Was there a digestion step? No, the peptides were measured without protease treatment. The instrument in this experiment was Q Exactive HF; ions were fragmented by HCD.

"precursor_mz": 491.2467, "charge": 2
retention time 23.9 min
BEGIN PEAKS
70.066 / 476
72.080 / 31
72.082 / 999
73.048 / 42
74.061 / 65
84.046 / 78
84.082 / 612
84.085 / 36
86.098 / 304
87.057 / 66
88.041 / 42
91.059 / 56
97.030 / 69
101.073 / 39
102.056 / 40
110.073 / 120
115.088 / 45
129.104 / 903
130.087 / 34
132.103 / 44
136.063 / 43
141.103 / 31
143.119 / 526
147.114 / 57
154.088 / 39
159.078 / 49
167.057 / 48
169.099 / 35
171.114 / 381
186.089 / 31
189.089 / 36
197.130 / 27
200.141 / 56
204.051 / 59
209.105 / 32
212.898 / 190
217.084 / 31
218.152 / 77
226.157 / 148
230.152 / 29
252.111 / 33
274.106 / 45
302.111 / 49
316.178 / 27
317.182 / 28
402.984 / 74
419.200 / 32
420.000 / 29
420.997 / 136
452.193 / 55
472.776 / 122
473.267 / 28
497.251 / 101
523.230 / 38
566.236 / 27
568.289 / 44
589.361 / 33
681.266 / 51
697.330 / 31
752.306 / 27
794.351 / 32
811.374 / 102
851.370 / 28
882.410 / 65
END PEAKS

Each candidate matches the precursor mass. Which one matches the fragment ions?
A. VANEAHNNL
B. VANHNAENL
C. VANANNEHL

A fits best.

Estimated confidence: almost certain
Matched peaks: 143.119 = a2, 171.114 = b2, 86.098 = immonium L/I, 110.073 = immonium H, 811.374 = y7, 497.251 = y4, 84.046 = immonium E-H2O, 87.057 = immonium N, 882.410 = y8, 452.193 = internal NEAH, 568.289 = y5, 132.103 = y1, 102.056 = immonium E, 794.351 = y7-NH3, 697.330 = y6, 72.080 = immonium V